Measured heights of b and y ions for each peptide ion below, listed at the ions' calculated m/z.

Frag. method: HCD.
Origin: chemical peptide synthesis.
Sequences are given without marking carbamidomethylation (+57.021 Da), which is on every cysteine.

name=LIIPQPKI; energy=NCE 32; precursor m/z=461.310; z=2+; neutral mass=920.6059
m/z       Rel. Int. Ion
808.529   700       y7
695.445   7001      y6
582.361   7201      y5
485.308   600       y4
357.250   9999      y3
291.684   1200      y5++
260.197   1500      y2
227.175   7597      b2
132.102   2099      y1

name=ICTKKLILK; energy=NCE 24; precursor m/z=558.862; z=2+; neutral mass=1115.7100
m/z       Rel. Int. Ion
1003.633  1700      y8
970.612   7099      b8
857.528   5698      b7
843.603   9999      y7
744.444   1300      b6
742.555   1999      y6
614.460   1700      y5
502.320   9398      y8++
485.810   2800      b8++
429.267   1400      b7++
373.281   1600      y3
274.122   6201      b2
260.197   3501      y2
147.113   6298      y1

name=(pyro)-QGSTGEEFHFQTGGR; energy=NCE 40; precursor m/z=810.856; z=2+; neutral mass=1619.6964
m/z       Rel. Int. Ion
1264.571  1400      y11
1207.549  600       y10
1078.506  1999      y9
956.374   800       b9
949.464   3300      y8
802.395   5698      y7
672.247   1000      b7
665.337   9999      y6
632.789   300       y11++
543.205   1800      b6
539.757   200       y9++
518.268   4599      y5
475.236   300       y8++
414.162   1899      b5
401.701   2500      y7++
390.210   3999      y4
357.140   1800      b4
289.162   2500      y3
256.093   800       b3
232.140   600       y2
175.119   2300      y1
169.061   500       b2

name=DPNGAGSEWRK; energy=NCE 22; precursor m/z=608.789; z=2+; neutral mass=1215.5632
m/z       Rel. Int. Ion
890.448   300       y8
762.389   400       y6
551.275   9999      y10++
535.736   100       b10++
502.749   600       y9++
489.293   200       y3
455.188   300       b5
384.151   100       b4

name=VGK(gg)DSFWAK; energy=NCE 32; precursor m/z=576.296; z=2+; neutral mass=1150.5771
m/z       Rel. Int. Ion
1052.516  7099      y8
1005.479  800       b8
995.495   3300      y7
934.442   500       b7
753.357   9999      y6
748.362   1000      b6
638.330   4099      y5
551.298   1300      y4
526.762   4499      y8++
514.262   700       b4
498.251   5698      y7++
404.229   2800      y3
399.235   2900      b3
301.151   400       b5++
218.150   4499      y2
157.097   1100      b2
147.113   4399      y1

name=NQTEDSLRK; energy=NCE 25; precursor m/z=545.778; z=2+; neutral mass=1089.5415
m/z       Rel. Int. Ion
976.506   700       y8
944.443   1000      b8
848.447   9999      y7
747.400   2900      y6
618.357   1999      y5
588.226   800       b5
503.330   1899      y4
488.757   2099      y8++
472.725   700       b8++
424.727   700       y7++
416.298   200       y3
344.156   800       b3
303.214   300       y2
243.109   6000      b2
147.113   1200      y1

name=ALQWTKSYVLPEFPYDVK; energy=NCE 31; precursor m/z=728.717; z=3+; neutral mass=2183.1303
m/z       Rel. Int. Ion
1206.641  300       y10
1190.657  600       b10
1107.572  900       y9
1077.573  3000      b9
994.488   9501      y8
978.504   1700      b8
936.483   200       y15++
897.435   1500      y7
815.441   1100      b7
792.919   300       y13++
768.393   3200      y6
728.409   9999      b6
644.358   200       b11++
621.324   4399      y5
600.314   800       b5
554.290   600       y9++
539.290   200       b9++
499.266   500       b4
497.748   3899      y8++
489.756   300       b8++
361.208   500       y3
313.187   1600      b3
246.181   2099      y2
185.128   1100      b2
147.113   2300      y1

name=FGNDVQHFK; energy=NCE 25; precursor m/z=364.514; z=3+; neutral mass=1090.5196
m/z       Rel. Int. Ion
798.353   400       b7
773.394   2199      y6
658.367   1800      y5
559.299   2400      y4
533.235   200       b5
472.733   9999      y8++
444.222   2600      y7++
434.167   1899      b4
431.240   3300      y3
387.201   2099      y6++
329.687   1899      y5++
319.140   600       b3
294.181   3899      y2
280.153   200       y4++
216.124   400       y3++
205.097   1899      b2
147.113   1700      y1

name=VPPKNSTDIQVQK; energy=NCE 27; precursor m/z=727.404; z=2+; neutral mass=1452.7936
m/z       Rel. Int. Ion
1257.680  3332      y11
1179.637  278       b11
1080.568  278       b10
1032.532  555       y9
918.489   278       y8
839.426   278       b8
677.870   9999      y12++
629.344   1666      y11++
615.382   555       y5
374.240   278       y3
275.171   555       y2
197.128   1666      b2
147.113   278       y1

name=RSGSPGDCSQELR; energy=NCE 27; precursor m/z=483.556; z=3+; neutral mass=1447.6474
m/z       Rel. Int. Ion
1161.459  100       b11
964.415   700       y8
907.394   800       y7
904.358   400       b9
817.326   1200      b8
792.367   3601      y6
657.295   8798      b7
632.336   9198      y5
581.233   400       b11++
545.304   5297      y4
542.268   4099      b6
531.238   1700      y9++
516.712   100       b10++
454.201   300       y7++
452.683   400       b9++
417.246   3701      y3
409.167   900       b8++
396.687   2099      y6++
388.194   9999      b4
329.151   2400      b7++
316.672   700       y5++
301.162   300       b3
288.203   2500      y2
273.156   300       y4++
271.638   600       b6++
244.140   100       b2
243.127   500       b5++
175.119   1500      y1

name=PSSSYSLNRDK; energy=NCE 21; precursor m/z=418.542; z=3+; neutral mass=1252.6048
m/z       Rel. Int. Ion
895.463   100       y7
732.400   500       y6
645.368   500       y5
609.251   400       b6
578.783   9999      y10++
554.257   1000      b10++
535.267   3999      y9++
532.284   1100      y4
522.219   300       b5
491.751   700       y8++
448.235   300       y7++
366.704   400       y6++
359.156   300       b4
323.188   200       y5++
185.092   600       b2
147.113   400       y1

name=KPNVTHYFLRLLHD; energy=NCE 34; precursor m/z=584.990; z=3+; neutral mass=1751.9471
m/z       Rel. Int. Ion
1314.695  588       y10
1213.648  882       y9
1076.589  2058      y8
913.525   2939      y7
840.436   294       b7
812.933   7350      y13++
766.457   1764      y6
764.407   4705      y12++
741.933   3822      b12++
707.385   1470      y11++
685.391   1470      b11++
677.373   2939      b6
657.851   1764      y10++
653.373   1176      y5
628.849   1176      b10++
607.327   2058      y9++
540.314   1470      b5
538.798   1176      y8++
497.272   588       y4
457.266   294       y7++
439.266   588       b4
420.722   1176      b7++
384.188   882       y3
340.198   294       b3
339.190   2353      b6++
271.104   9999      y2
226.155   1764      b2
134.045   8528      y1

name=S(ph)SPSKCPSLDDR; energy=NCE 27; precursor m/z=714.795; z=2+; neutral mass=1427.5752
m/z       Rel. Int. Ion
1254.471  300       b11
1174.552  500       y10
1139.444  900       b10
1077.499  5400      y9
1024.417  300       b9
990.467   1899      y8
862.372   8197      y7
727.248   400       b6
702.342   8900      y6
631.296   3501      y11++
605.289   300       y5
587.780   9999      y10++
567.217   200       b5
539.253   400       y9++
518.257   300       y4
495.737   1000      y8++
405.173   500       y3
290.146   6401      y2
175.119   1899      y1